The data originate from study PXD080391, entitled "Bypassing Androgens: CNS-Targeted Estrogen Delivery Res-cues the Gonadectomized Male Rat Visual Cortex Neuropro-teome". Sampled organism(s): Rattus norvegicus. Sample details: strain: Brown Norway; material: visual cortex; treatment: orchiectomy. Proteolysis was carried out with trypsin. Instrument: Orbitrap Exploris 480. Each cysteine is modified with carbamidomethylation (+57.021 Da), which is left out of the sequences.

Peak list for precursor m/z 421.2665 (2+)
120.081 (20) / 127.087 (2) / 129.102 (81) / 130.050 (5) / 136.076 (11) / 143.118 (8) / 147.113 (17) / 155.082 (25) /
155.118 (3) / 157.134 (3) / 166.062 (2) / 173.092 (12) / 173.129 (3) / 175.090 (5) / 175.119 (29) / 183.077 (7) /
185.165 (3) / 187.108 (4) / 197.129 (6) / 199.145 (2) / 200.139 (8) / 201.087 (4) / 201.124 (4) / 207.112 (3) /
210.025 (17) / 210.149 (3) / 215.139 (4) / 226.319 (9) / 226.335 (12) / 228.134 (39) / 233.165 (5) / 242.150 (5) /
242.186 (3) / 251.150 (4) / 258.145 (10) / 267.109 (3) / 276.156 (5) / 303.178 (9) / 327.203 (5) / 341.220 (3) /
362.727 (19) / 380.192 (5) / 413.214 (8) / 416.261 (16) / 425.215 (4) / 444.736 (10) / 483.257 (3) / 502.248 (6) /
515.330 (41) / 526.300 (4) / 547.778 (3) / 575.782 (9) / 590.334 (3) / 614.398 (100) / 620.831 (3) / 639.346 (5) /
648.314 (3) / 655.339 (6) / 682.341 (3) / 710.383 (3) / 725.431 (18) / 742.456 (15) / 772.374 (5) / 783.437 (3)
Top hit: VQVVLQR (0.99)
Chemical formula: C37H68N12O10
Share of listed intensity explained: 42%
Backbone bonds with an ion: 6 of 6
Order taken from the database: none
Ion assignments:
ion	m/z
y5	614.398
y4	515.330
b2	228.134
y1	175.119
y6-NH3	725.431
y3	416.261
y6	742.456
y2	303.178
a2	200.139
LQ internal	242.150
b3	327.203
VLQ internal	341.220
VV internal	199.145
Probable second peptide in the scan: EAELKEAEKELHEK, 4+, precursor 421.47. Ions: y1 147.113, b2 201.087, y2 276.156, y3 413.214, y4 526.300, y5 655.339, y6 783.437